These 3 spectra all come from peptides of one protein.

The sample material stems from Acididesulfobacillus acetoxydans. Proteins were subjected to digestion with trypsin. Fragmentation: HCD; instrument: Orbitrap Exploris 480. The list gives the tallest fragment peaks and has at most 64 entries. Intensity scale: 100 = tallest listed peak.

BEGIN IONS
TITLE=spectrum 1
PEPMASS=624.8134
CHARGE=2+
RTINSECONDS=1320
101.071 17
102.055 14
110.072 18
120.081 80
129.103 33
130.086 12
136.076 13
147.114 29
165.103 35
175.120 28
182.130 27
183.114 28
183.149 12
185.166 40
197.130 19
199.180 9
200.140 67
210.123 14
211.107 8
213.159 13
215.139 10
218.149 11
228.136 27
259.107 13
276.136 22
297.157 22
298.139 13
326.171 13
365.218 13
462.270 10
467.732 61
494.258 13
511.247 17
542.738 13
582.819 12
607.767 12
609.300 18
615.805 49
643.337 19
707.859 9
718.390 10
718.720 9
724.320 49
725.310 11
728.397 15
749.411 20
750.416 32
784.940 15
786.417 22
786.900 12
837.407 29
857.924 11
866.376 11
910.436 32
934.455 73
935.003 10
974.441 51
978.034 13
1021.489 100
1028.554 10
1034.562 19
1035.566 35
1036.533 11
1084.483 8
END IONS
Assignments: 101.07: a1, 102.06: imm E, 120.08: imm F, 129.10: y1-18, 130.09: y1-17, 147.11: y1, 200.14: a2, 210.12: b2-18, 211.11: b2-17, 218.15: y2, 228.14: b2, 297.16: b3-18, 298.14: b3-17, 326.17: int. PLD, 365.22: y3, 467.73: y8^2+, 494.26: y4, 511.25: y9^2+, 609.30: y5, 615.81: precursor-18^2+, 724.32: y6, 837.41: y7, 934.46: y8, 1021.49: y9, 1084.48: b10-18
Match: QVSPLDDEFAK, high

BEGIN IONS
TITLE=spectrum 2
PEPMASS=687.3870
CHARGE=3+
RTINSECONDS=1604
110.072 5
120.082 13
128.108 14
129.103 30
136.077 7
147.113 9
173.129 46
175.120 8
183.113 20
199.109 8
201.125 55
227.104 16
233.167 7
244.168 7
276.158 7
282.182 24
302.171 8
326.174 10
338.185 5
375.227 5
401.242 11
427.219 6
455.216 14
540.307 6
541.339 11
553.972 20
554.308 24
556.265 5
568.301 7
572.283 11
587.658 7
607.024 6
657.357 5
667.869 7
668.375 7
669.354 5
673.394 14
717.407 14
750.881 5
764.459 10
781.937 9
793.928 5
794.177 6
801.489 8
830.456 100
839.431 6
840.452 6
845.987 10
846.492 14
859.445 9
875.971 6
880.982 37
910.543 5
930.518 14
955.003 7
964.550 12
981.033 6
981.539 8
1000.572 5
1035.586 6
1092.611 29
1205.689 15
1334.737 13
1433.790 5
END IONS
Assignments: 129.10: y1-18, 136.08: imm Y, 147.11: y1, 173.13: a2, 183.11: b2-18, 199.11: int. TP, 201.13: b2, 227.10: int. PE, 276.16: y2, 282.18: b3-18, 302.17: int. TVT, 326.17: int. PEV, 375.23: y3, 401.24: b4, 427.22: int. VTPE, 455.22: int. PEVE, 568.30: int. PEVEL, 587.66: y16^3+, 667.87: y12^2+, 668.38: y12^2+ isotope, 673.39: y6, 717.41: y13^2+, 781.94: y14^2+, 801.49: y7, 830.46: y15^2+, 880.98: y16^2+, 930.52: y17^2+, 964.55: y8, 981.03: y18^2+, 981.54: y18^2+ isotope, 1035.59: y9, 1092.61: y10, 1205.69: y11, 1334.74: y12, 1433.79: y13
Match: VTVTPEVELGAYKGLQVEK, high

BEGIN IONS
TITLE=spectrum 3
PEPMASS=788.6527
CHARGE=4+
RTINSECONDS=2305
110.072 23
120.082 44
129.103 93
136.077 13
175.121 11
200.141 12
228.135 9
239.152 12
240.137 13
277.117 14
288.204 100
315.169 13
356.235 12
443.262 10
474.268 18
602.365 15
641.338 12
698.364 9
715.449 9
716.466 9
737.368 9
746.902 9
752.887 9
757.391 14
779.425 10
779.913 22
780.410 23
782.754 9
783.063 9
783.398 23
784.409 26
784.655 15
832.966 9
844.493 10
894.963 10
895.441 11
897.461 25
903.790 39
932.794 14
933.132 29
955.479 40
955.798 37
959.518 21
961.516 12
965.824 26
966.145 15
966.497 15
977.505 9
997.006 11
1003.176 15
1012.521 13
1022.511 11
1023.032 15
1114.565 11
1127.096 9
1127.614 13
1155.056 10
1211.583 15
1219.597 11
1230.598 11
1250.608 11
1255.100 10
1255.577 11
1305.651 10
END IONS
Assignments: 120.08: imm F, 175.12: y1, 200.14: int. AK, 228.14: int. QV, 239.15: y6^3+, 240.14: b2-17, 277.12: int. EF, 288.20: y2, 315.17: int. QVS, 356.24: b3, 443.26: b4, 474.27: y4, 602.37: y5, 641.34: y17^3+, 715.45: y6, 737.37: b13^2+, 844.49: y7, 897.46: y16^2+, 903.79: y24^3+, 932.79: y25^3+, 933.13: y25^3+ isotope, 955.48: b26^3+, 959.52: y8, 961.52: y17^2+, 965.82: y26^3+, 997.01: y18^2+, 1230.60: b11
Match: KQVSPLDDEFAKDVSEFGSLDELKADIR, high

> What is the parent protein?
Trigger factor (tig, A0A8S0Y1G2).

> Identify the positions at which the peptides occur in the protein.
VTVTPEVELGAYKGLQVEK (110-128), KQVSPLDDEFAKDVSEFGSLDELKADIR (245-272), QVSPLDDEFAK (246-256).

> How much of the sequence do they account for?
They cover 11% of the protein, 47 of its 427 residues.